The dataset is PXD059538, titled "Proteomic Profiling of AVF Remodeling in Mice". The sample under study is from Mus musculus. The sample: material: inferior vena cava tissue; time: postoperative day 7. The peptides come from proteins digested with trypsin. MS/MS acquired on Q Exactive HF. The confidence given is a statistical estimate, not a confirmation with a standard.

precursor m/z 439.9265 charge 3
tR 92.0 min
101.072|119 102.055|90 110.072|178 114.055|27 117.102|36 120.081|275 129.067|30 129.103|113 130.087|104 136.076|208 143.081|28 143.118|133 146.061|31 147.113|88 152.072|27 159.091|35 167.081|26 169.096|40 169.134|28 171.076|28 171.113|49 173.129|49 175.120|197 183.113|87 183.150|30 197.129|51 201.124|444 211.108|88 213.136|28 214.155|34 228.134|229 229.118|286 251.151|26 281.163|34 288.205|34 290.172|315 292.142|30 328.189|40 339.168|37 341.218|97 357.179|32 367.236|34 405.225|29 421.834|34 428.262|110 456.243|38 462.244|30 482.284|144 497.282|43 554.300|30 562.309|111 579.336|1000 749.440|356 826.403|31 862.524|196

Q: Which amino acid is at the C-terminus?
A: R, arginine.

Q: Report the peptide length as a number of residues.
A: It contains 12 residues.

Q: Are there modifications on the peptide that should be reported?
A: No, none to report.

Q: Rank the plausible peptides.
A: VEVQIGIPGHLR
P(correct): 99%

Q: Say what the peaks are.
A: 101.072 -> Imm-Q; 102.055 -> Imm-E; 110.072 -> Imm-H; 143.118 -> IG-CO internal; 171.113 -> IG internal; 175.120 -> y1; 201.124 -> a2; 211.108 -> b2-H2O; 213.136 -> y3²⁺; 228.134 -> VQ internal; 229.118 -> b2; 251.151 -> HL internal; 288.205 -> y2; 290.172 -> y5²⁺; 292.142 -> PGH internal; 328.189 -> b3; 339.168 -> EVQ-H2O internal; 341.218 -> VQI internal; 357.179 -> EVQ internal; 405.225 -> IPGH internal; 456.243 -> b4; 482.284 -> y4; 562.309 -> y5-NH3; 579.336 -> y5; 749.440 -> y7; 862.524 -> y8

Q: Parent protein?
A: Lysyl oxidase homolog 3 (Loxl3, Q9Z175), residues 431 to 442.

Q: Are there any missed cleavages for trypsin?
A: The peptide contains none.

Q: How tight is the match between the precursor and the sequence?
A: That is an error of +0.9 ppm, since the calculated m/z is 439.9261.